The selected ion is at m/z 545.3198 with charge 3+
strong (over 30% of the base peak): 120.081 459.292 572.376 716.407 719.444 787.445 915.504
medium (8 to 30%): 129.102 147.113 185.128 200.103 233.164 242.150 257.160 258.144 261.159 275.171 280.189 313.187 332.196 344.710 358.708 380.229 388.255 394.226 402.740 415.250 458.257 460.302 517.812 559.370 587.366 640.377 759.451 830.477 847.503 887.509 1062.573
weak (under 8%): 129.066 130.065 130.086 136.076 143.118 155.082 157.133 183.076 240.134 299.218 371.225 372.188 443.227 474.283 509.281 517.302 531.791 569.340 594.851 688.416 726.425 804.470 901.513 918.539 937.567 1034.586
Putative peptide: FLRGIEAQFLALQK (prob. 99%)
Molecular formula: C77H124N20O19
Intensity explained: 80%
Protein match: E3 ubiquitin-protein ligase SMURF2 (SMURF2, Q9HAU4)
Residues: 590-603
Protein's organism: Homo sapiens
Observed mass: 1632.938 Da
Fragment annotation: immonium F (120.081), y1-H2O (129.102), y1-NH3 (130.086), y1 (147.113), int. LA-CO (157.133), int. LA (185.128), int. AQ (200.103), a2 (233.164), int. LQ (242.150), y2-H2O (257.160), y2-NH3 (258.144), b2 (261.159), y2 (275.171), int. ALQ (313.187), int. FLA (332.196), b6^2 (358.708), y3-NH3 (371.225), y3 (388.255), b7^2 (394.226), b8^2 (458.257), y4 (459.292), b4 (474.283), b9^2 (531.791), a5 (559.370), y5 (572.376), b5 (587.366), a6 (688.416), b6 (716.407), y6 (719.444), a7 (759.451), b7 (787.445), y7-NH3 (830.477), y7 (847.503), a8 (887.509), y8-NH3 (901.513), b8 (915.504), y8 (918.539), b9 (1062.573)

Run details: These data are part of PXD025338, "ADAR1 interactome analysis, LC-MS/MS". Source organism: Homo sapiens. Sample conditions: strain: HEK-293T; material: cells. Protease for the digest: trypsin. The peptide ions were fragmented by HCD; the mass spectrometer was Q Exactive.